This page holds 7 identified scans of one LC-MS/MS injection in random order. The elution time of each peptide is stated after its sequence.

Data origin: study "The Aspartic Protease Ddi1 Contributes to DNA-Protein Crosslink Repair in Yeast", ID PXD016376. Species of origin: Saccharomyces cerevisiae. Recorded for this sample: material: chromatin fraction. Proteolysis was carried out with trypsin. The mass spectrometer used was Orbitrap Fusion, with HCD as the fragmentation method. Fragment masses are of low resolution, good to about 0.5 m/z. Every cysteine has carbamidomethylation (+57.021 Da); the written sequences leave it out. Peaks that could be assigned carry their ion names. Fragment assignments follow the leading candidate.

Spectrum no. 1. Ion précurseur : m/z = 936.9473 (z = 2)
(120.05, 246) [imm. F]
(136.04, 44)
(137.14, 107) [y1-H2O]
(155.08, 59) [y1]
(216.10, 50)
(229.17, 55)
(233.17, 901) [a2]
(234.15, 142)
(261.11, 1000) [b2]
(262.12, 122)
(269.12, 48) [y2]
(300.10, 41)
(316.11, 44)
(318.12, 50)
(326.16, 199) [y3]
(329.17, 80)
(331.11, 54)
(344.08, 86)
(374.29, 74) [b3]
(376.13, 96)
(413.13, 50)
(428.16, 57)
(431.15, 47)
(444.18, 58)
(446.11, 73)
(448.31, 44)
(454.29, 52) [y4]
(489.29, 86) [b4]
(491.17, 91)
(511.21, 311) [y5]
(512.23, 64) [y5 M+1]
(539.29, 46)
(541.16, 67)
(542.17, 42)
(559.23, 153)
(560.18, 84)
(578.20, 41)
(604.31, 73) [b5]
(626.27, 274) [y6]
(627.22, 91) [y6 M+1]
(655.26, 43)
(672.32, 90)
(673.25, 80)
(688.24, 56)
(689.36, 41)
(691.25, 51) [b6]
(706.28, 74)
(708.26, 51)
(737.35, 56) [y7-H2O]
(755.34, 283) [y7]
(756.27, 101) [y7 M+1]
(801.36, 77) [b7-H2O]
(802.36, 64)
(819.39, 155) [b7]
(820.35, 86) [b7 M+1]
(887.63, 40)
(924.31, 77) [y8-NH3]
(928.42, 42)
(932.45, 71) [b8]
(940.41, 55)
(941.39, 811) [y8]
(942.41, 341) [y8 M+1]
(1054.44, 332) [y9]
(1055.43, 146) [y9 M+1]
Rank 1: IFIDDSQIWEDGQGNK[Label:13C(6)15N(2)] - 0.99
Elution time: 57.7 minutes

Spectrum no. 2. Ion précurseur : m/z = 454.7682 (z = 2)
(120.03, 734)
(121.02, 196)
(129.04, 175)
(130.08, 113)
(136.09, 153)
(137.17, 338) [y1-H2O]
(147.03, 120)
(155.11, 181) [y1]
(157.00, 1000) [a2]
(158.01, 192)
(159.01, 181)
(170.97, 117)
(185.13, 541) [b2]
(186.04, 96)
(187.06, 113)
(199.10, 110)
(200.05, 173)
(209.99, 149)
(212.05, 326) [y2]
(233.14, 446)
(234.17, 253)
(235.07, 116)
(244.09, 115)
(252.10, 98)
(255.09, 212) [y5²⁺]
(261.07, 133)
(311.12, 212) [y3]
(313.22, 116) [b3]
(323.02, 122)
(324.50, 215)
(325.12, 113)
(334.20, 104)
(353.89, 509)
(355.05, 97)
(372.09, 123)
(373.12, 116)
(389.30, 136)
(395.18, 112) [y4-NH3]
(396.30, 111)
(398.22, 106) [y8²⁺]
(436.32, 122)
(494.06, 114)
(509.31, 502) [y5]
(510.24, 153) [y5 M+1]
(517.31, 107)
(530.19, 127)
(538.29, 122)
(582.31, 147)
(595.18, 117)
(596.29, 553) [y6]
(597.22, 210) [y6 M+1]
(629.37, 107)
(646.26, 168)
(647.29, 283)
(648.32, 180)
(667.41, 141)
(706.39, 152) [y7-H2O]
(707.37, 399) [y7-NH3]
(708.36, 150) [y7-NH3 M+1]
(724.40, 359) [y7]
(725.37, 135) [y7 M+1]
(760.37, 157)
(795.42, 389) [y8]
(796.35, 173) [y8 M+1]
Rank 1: LAQSPTVGK[Label:13C(6)15N(2)] - 0.99
Elution time: 17.7 minutes

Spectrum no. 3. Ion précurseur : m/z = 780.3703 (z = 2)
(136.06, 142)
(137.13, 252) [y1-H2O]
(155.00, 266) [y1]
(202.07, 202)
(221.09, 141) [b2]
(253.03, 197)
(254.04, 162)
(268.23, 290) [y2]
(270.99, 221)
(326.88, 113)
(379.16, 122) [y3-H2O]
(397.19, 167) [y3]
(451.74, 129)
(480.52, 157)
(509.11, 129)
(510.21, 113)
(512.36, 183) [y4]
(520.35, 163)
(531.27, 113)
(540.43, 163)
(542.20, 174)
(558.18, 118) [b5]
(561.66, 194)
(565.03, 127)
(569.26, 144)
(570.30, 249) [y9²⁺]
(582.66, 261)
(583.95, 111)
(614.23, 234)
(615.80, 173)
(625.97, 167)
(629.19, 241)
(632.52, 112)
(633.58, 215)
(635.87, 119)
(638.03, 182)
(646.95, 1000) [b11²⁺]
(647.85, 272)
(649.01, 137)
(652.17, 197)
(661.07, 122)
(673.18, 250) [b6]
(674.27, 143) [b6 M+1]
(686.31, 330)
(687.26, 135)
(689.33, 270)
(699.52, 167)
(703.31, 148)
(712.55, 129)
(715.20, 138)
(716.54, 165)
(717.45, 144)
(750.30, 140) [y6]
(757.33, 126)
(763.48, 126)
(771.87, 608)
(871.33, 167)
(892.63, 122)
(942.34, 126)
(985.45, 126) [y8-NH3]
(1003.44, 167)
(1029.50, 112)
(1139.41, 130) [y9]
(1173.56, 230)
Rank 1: YGLSHDHTHDEIK[Label:13C(6)15N(2)] - 0.99
Elution time: 15.6 minutes

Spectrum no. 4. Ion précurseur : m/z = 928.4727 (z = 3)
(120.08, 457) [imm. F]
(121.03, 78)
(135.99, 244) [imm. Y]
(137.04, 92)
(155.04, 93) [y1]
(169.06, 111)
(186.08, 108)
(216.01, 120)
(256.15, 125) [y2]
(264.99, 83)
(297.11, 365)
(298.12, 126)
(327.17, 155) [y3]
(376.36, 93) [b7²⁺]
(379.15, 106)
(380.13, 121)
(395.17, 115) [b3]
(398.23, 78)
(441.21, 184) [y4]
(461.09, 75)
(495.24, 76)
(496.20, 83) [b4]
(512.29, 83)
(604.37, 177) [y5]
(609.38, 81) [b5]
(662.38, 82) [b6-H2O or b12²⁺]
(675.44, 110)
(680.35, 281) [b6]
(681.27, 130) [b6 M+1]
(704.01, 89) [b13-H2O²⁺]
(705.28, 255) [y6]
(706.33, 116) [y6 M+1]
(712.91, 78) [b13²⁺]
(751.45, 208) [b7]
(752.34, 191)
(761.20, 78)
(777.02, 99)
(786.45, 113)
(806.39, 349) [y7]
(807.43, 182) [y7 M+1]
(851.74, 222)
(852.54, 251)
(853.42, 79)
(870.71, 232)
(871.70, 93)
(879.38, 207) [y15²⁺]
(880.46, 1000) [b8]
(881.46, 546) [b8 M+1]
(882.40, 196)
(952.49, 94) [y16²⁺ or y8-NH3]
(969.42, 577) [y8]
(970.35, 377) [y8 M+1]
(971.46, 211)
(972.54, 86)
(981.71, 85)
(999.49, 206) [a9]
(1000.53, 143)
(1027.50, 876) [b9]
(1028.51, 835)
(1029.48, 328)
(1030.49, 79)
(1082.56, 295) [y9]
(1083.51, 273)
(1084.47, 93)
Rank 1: R[Label:13C(6)15N(4)]IDTLAAEFPAQTNYLYTTYNATK[Label:13C(6)15N(2)] - 0.99
Elution time: 58.6 minutes

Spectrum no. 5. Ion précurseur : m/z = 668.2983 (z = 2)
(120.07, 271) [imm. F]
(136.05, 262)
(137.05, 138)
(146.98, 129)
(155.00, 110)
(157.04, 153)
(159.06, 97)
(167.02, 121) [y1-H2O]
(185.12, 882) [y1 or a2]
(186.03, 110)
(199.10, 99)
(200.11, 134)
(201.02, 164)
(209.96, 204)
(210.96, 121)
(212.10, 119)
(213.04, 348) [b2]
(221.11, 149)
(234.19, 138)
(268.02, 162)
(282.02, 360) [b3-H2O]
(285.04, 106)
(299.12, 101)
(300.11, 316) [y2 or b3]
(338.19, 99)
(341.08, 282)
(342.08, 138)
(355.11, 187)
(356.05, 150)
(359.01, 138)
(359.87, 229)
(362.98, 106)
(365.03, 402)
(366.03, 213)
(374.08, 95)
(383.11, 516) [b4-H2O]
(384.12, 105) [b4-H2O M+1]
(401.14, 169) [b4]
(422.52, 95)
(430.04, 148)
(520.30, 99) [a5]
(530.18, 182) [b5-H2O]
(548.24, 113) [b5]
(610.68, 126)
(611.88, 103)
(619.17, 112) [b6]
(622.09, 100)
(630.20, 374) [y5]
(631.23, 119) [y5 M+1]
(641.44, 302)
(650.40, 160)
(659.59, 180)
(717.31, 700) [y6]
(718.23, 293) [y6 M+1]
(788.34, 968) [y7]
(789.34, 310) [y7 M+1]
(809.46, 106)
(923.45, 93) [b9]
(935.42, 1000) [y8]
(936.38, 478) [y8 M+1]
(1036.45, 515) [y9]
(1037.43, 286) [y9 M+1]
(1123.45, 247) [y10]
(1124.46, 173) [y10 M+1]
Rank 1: DPSTFASGCLDR[Label:13C(6)15N(4)] - 0.99
Elution time: 41.3 minutes

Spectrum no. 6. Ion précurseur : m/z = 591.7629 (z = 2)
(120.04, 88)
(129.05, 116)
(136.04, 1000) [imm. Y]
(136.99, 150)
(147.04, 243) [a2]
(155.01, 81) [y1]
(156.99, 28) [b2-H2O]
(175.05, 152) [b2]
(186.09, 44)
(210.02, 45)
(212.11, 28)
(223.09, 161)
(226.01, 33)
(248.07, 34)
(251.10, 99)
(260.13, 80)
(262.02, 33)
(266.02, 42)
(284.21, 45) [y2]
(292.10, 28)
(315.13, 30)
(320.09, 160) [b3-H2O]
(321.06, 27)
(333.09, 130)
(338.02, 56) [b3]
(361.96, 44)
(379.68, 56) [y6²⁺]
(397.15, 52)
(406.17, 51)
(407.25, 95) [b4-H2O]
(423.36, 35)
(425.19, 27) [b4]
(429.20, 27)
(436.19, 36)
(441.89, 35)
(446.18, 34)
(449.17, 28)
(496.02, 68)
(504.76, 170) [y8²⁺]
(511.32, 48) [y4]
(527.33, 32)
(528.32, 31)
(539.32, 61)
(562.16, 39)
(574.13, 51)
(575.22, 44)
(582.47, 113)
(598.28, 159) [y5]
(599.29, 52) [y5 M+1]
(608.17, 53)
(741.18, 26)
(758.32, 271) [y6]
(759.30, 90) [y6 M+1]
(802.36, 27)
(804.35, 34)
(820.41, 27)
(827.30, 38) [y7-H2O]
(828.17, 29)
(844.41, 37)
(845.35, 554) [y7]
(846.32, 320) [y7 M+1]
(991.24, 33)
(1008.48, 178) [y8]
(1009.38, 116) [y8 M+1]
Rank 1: SSYSCSNLEK[Label:13C(6)15N(2)] - 0.99
Elution time: 20.5 minutes

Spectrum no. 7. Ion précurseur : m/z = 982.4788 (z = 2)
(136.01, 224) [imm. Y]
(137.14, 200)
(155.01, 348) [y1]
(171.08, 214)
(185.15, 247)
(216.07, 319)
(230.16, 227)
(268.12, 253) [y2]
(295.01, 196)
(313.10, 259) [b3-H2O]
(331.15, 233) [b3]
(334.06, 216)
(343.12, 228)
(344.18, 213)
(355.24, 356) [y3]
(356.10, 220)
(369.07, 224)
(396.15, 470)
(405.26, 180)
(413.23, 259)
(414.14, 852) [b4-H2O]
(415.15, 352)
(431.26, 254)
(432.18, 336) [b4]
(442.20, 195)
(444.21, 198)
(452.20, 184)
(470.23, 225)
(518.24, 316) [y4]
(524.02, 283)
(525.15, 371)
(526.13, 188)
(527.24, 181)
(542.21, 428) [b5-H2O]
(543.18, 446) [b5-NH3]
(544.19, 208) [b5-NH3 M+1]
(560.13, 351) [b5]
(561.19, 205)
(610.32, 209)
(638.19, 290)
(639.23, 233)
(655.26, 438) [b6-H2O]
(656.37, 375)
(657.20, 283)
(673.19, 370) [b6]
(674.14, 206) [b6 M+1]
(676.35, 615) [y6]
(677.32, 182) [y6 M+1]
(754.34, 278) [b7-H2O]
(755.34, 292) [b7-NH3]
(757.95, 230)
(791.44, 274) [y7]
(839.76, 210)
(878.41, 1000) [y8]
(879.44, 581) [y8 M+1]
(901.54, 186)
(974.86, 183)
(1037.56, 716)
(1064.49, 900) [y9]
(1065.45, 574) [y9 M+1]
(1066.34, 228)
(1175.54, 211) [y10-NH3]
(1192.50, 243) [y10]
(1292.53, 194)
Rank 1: ESNTQIVQWSDGTYSLK[Label:13C(6)15N(2)] - 0.99
Elution time: 53.0 minutes